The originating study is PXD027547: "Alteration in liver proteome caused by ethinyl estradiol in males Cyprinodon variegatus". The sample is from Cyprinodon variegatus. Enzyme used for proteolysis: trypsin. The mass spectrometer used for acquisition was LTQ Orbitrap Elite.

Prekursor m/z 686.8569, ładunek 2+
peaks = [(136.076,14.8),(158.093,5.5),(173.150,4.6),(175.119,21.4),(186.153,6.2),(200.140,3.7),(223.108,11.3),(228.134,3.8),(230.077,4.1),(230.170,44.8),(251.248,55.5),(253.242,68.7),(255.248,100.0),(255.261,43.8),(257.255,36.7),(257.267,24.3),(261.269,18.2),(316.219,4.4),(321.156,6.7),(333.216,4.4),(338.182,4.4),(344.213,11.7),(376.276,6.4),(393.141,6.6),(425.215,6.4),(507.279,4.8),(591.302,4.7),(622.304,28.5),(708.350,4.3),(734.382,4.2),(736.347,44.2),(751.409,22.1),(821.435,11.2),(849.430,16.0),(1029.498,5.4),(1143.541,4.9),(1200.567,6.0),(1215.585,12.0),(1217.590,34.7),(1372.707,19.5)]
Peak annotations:
175.119 y1
338.182 y2
425.215 y3
751.409 y6
1029.498 y8
344.213 b1
507.279 b2
622.304 b3
736.347 b4
849.430 b5
158.093 y1-NH3
321.156 y2-NH3
734.382 y6-NH3
316.219 a1
708.350 a4
821.435 a5
1372.707 p
393.141 int(YDN)
136.076 imm. Y
230.170 tag ion
Peptide candidates: {"[+229.1629]-NYDNLVSYR": "99%"}
Formula: C58[13C]4H94N15[15N]O19 | Monoisotopic mass: 1371.6986 Da | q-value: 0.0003 | Neutral mass: 1371.699 Da